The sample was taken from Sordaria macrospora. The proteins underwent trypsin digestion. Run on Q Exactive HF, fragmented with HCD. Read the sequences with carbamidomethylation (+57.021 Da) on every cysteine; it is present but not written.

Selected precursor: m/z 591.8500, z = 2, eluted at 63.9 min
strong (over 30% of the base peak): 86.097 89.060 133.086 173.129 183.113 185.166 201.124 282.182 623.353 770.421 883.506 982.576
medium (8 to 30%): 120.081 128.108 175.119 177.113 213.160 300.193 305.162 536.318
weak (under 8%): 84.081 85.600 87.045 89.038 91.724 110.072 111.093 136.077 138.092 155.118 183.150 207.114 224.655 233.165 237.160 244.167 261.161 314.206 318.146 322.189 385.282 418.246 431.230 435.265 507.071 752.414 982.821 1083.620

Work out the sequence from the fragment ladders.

With a charge of 2+, the precursor at m/z 591.8500 amounts to 1181.685 Da as a neutral molecule.

Reading the y ions from the C-terminus, with water plus a proton (19.018) as the start:
y1 175.119: +156.101 = R
y2 322.189: +147.070 = F
y4 536.318: +214.129 = a gap consistent with L/I + T
y5 623.353: +87.035 = S
y6 770.421: +147.068 = F
y7 883.506: +113.085 = L/I
y8 982.576: +99.070 = V
y9 1083.620: +101.044 = T
Taking the last y ion from MH+ leaves 99.07 = V

b series, N-terminal end first, starting from the mass of a proton (1.007):
b2 201.124: +200.117 = a gap consistent with L/I + S, or T + V
b3 300.193: +99.069 = V

Partial sequence: VTVLFS<gap 214.129>FR. Read L as L or I.

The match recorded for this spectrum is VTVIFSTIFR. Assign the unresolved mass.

TI weighs 214.132, for the gap of 214.129.
Total: 1181.681 Da calculated, 1181.685 Da from the precursor.

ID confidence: 0.99
What each peak is: y6 = 770.421, b3-H2O = 282.182, y7 = 883.506, b2-H2O = 183.113, a2 = 173.129, b2 = 201.124, y8 = 982.576, Imm-L/I = 86.097, y5 = 623.353, VI-CO internal = 185.166, y1 = 175.119, Imm-F = 120.081, y4 = 536.318, b3 = 300.193, VI internal = 213.160, y2-NH3 = 305.162, y9 = 1083.620, y2 = 322.189, IF-CO internal = 233.165, IF internal = 261.161, y6-H2O = 752.414, TVI internal = 314.206, y3-NH3 = 418.246